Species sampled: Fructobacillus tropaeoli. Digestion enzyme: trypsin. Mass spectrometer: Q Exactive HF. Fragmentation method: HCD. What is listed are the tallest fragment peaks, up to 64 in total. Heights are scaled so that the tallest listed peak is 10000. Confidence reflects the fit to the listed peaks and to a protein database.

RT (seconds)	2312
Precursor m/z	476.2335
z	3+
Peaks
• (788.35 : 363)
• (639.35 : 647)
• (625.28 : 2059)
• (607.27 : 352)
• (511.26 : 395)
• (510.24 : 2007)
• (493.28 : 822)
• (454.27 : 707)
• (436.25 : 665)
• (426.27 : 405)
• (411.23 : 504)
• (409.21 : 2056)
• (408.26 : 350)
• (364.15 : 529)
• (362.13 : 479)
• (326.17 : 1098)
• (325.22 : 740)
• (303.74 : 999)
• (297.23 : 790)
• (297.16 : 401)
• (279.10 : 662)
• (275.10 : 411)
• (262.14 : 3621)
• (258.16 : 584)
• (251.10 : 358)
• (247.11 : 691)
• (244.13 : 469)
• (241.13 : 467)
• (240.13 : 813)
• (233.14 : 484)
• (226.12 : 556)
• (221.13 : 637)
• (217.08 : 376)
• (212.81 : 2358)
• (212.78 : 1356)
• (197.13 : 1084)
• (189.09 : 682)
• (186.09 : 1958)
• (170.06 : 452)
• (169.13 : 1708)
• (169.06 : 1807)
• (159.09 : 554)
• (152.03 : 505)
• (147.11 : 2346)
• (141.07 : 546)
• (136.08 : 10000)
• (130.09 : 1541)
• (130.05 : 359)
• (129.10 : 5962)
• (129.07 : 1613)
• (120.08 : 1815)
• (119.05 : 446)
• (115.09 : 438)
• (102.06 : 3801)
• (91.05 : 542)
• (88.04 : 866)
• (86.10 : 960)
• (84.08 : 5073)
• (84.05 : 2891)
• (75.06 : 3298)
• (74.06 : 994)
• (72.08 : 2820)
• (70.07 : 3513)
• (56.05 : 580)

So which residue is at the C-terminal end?
K (lysine).

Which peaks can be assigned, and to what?
147.11 = y1, 74.06 = y1^2, 262.14 = y2, 409.21 = y3, 625.28 = y5, 788.35 = y6, 186.09 = b2, 411.23 = b4, 639.35 = b6, 129.10 = y1-18, 130.09 = y1-17, 244.13 = y2-18, 607.27 = y5-18, 169.06 = b2-17, 297.16 = b3-17, 493.28 = b5-17, 169.13 = int PV-28, 189.09 = int DT-28, 197.13 = int PV, 217.08 = int DT, 251.10 = int YD-28, 279.10 = int YD, 325.22 = int KPV, 326.17 = int PVE, 364.15 = int DTF, 454.27 = int KPVE, 70.07 = imm(P), 72.08 = imm(V), 84.05 = imm(E-18), 84.08 = imm(K-17), 88.04 = imm(D), 102.06 = imm(E), 120.08 = imm(F), 136.08 = imm(Y)

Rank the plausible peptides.
GQKPVEYDTFDK 99%

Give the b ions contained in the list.
b2, b4 and b6.

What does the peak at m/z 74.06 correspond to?
m/z 74.06 is labelled y1^2, which refers to the last residue (K), charge 2+.